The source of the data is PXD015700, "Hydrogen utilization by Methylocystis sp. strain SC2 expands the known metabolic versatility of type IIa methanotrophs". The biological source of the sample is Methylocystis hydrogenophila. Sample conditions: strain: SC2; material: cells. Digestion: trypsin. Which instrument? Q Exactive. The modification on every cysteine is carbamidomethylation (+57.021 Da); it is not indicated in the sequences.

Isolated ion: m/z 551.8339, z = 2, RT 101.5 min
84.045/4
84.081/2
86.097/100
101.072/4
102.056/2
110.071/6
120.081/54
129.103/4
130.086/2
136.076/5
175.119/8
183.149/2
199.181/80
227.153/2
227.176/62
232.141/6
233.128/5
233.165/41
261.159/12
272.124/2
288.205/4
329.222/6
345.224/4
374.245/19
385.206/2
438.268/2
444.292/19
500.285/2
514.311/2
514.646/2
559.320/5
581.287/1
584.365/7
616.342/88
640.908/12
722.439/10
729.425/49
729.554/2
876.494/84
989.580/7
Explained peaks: 175.119 y1, 232.141 y2, 345.224 y3, 444.292 y4, 559.320 y5, 616.342 y6, 729.425 y7, 876.494 y8, 989.580 y9, 227.176 b2, 374.245 b3, 199.181 a2, 233.165 internal LF-CO, 261.159 internal LF, 272.124 internal GDV, 385.206 internal IGDV, 86.097 immonium L/I, 120.081 immonium F
Rank 1: ILFIGDVLGR
Match probability: 90%
Next best: LLFIGDVLGR (prob. 5%)
The sequence fits with Ile and with Leu.
Modified residues: none
Elemental formula: C52H87N13O13
Monoisotopic mass: 1101.6546 Da
Intensity explained: 88%
Bonds covered: 9 of 9
Order taken from the database: none